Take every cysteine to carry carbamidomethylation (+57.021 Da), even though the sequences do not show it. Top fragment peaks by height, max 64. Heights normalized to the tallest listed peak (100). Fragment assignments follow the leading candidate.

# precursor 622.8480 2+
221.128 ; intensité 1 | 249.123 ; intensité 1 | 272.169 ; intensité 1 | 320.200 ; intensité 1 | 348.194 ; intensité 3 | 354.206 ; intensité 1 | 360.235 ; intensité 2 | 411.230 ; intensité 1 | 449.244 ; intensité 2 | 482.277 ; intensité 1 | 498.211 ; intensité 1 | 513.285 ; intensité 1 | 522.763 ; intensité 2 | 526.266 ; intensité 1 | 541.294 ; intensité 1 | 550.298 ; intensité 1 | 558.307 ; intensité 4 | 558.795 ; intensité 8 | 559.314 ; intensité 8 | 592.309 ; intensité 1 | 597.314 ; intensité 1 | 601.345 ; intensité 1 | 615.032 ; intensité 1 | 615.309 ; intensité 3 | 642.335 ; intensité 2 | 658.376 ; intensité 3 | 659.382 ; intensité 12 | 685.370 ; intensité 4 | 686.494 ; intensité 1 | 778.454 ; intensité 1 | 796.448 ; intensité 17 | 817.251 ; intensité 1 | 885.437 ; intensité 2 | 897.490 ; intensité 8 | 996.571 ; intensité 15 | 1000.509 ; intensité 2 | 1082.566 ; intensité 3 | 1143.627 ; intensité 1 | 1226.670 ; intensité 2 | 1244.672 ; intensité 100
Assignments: 360.235 (y3), 659.382 (y6), 796.448 (y7), 897.490 (y8), 996.571 (y9), 1143.627 (y10), 249.123 (b2), 348.194 (b3), 449.244 (b4), 685.370 (b6), 885.437 (b8), 221.128 (a2), 320.200 (a3), 1244.672 (prec)
First choice: TFVTHVAEGRK (fairly high, 90%)
Modified residues: none | Molecular formula: C55H89N17O16 | Calculated monoisotopic mass: 1243.6673 Da | Matched intensity: 75% | Bonds covered: 7 of 10 | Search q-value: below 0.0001 | Precursor neutral mass: 1243.681 Da

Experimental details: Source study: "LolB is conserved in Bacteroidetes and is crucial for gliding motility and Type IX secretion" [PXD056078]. The material is from Flavobacterium johnsoniae. Proteolysis was carried out with trypsin. The instrument used was timsTOF Pro.